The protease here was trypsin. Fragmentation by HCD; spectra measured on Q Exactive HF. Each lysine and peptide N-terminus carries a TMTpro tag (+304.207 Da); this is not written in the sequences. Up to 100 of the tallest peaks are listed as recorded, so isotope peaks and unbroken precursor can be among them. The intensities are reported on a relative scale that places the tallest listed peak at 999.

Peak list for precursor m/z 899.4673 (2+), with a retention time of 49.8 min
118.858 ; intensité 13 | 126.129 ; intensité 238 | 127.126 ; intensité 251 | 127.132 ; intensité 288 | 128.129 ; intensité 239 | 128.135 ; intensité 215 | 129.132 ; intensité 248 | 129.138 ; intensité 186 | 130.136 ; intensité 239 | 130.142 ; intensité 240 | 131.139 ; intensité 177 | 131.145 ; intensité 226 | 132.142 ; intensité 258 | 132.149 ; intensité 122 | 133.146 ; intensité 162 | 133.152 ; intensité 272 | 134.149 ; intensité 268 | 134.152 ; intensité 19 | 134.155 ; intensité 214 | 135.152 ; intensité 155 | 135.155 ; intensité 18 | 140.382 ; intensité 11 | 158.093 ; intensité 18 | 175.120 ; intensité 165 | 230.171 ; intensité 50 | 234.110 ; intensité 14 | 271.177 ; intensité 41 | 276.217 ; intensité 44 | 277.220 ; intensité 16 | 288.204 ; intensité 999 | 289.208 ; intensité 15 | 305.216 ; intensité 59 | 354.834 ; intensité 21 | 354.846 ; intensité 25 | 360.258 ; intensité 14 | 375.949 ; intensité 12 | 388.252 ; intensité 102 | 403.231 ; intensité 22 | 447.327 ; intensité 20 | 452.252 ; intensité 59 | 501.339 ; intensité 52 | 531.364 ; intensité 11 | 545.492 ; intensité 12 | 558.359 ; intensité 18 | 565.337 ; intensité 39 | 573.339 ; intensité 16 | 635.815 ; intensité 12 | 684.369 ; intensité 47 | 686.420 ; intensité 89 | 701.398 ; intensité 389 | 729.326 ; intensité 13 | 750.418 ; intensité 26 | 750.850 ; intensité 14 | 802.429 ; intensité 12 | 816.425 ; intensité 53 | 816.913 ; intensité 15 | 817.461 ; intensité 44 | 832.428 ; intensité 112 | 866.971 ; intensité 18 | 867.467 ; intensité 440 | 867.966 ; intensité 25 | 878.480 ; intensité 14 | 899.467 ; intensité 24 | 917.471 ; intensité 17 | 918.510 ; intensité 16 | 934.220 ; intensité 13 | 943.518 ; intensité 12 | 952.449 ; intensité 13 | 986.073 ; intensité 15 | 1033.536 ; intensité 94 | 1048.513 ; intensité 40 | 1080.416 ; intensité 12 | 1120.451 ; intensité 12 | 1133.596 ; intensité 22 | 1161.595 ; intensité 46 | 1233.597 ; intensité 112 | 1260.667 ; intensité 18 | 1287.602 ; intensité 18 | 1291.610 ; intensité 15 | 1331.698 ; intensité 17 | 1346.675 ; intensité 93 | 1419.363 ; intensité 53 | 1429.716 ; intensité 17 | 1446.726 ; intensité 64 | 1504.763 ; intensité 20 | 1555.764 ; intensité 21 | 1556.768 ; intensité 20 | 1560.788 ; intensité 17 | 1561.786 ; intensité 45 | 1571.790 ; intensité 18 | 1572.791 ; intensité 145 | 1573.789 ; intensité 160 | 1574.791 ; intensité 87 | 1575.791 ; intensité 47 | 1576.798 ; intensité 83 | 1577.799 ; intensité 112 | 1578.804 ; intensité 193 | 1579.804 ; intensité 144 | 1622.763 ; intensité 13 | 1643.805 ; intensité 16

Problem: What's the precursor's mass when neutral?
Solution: The m/z less the proton mass (1.00728), all multiplied by 2, is 1796.920 Da.

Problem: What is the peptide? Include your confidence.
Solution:
* M(ox)LGQMTDQVADLR (99%)

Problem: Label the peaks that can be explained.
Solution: y2 (288.204); p-CH4SO(2+) (867.467); y6 (701.398); reporter (127.132); reporter (133.152); reporter (134.149); reporter (132.142); reporter (127.126); reporter (129.132); reporter (130.142); reporter (128.129); reporter (130.136); reporter (126.129); reporter (131.145); reporter (128.135); reporter (134.155); reporter (129.138); reporter (131.139); y1 (175.120); reporter (133.146); reporter (135.152); reporter (132.149); y11 (1233.597); b7-CH4SO (1033.536); y12 (1346.675); b4-CH4SO (686.420); b11-CH4SO (1446.726); whole tag (305.216); b1 (452.252); y7 (816.425); b2-CH4SO (501.339); y6-NH3 (684.369); b8-CH4SO (1161.595); b5-CH4SO (817.461); y2-NH3 (271.177); y9 (1048.513); b2 (565.337); b4 (750.418); p-CH4SO(2+) 13C (867.966); p(2+) (899.467); y3 (403.231); reporter (134.152); b3-CH4SO (558.359); reporter (135.155); b9-CH4SO (1260.667); y1-NH3 (158.093); y8 (917.471); b10-CH4SO (1331.698); b6-CH4SO (918.510); y5 (573.339); y2 13C (289.208)

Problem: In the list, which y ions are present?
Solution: y1, y2, y3, y5, y6, y7, y8, y9, y11 and y12.

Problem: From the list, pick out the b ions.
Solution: b1, b2 and b4.

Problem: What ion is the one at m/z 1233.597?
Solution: m/z: 1233.597 | Ion: y11 | Description: the last 11 residues (GQMTDQVADLR), charge 1+